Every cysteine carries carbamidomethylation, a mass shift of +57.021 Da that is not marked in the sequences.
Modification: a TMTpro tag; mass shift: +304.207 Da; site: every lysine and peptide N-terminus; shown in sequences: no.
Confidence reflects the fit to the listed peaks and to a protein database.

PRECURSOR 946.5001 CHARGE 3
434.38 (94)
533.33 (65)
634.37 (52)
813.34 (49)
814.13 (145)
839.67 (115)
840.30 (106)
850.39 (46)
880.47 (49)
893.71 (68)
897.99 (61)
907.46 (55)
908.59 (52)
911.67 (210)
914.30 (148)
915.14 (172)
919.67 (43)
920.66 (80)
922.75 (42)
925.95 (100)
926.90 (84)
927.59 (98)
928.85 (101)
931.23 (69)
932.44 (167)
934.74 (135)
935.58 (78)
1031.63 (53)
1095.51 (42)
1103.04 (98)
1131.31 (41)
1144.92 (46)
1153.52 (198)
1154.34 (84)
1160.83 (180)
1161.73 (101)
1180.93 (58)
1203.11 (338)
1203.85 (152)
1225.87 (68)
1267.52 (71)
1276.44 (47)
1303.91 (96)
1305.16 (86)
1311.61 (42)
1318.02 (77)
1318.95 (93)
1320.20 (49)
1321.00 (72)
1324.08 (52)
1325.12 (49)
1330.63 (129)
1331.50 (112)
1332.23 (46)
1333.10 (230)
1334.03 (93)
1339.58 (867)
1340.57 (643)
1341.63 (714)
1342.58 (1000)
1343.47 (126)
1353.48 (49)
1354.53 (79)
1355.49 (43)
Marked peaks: 1203.11 = y(22)(2+); 1153.52 = y(21)(2+); 1160.83 = y(11); 934.74 = y(9); 839.67 = b(12)(2+); 1161.73 = y(11) iso1; 1103.04 = y(20)(2+); 434.38 = b(1); 935.58 = y(9) iso1; 533.33 = b(2); 1031.63 = b(16)(2+); 634.37 = b(3); 1332.23 = b(22)(2+); 1095.51 = b(17)(2+)
Interpretation: EVTGSSQQTLWRPEGTQSTATLR
Probability: 90%
Runners-up: nothing close
Mods: only the fixed ones
Elemental formula: C114[13C]7H198N34[15N]2O42
Calculated monoisotopic mass: 2836.4640 Da
Share of listed intensity explained: 18%
Taxon: Homo sapiens
Measured neutral mass: 2836.478 Da
Order taken from the database: G4-R12, P13-E14, G15-T16, S18-L22

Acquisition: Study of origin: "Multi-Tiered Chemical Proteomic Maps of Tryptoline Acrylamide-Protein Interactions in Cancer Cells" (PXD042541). The material is from Homo sapiens. Sample conditions: strain: Ramos; material: cells. Digested with trypsin. Fragmentation was done with CID. The fragment scans are low resolution (about ±0.5 m/z).